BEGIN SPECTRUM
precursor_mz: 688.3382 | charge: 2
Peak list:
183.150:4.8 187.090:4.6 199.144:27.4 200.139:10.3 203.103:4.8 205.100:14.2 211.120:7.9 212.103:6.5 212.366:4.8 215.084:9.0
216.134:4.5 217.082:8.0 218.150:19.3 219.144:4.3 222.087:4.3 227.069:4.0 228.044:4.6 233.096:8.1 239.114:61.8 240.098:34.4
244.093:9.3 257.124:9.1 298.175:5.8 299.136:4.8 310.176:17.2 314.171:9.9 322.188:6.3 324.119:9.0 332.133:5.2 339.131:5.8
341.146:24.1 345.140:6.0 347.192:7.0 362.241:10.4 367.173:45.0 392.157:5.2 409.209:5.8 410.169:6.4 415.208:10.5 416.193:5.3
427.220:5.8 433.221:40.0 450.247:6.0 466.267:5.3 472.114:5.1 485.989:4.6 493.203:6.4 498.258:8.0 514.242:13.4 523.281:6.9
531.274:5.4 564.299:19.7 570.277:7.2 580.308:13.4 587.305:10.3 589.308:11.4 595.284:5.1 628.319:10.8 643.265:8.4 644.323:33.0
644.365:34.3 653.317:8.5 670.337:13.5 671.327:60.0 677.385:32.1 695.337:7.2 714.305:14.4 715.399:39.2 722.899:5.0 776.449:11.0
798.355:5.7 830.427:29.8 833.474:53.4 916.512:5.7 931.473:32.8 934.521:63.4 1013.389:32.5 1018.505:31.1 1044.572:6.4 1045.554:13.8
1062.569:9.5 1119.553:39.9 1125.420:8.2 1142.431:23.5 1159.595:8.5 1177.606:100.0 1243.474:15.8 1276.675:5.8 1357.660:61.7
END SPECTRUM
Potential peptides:
1. QQTSTDAPLSEAK (confidence 0.99)
Modified residues: none; Formula: C56H94N16O24; Calculated mass: 1374.6627 Da; Precursor mass error: -0.6 ppm; Explained intensity: 29%; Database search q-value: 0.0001; From protein: RNA polymerase II-associated protein RBA50 (RBA50, Q04418)
Explained peaks: 239.114 (b2-H2O), 1119.553 (y11), 715.399 (y7), 240.098 (b2-NH3), 644.365 (y6), 931.473 (y9), 1018.505 (y10), 830.427 (y8), 341.146 (b3-NH3), 218.150 (y2), 714.305 (b7-H2O), 200.139 (y2-H2O), 314.171 (y6-NH3 2+), 257.124 (b2), 643.265 (b6-H2O), 498.258 (internal PLSEA), 347.192 (y3), 298.175 (internal PLS), 427.220 (internal PLSE)

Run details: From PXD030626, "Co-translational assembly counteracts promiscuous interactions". The sample comes from Saccharomyces cerevisiae. Recorded for this sample: material: affinity pull-down eluate. Enzyme: trypsin. For these measurements the instrument was Orbitrap Fusion Lumos. Charge deconvolution was applied to those fragments whose charge was readable.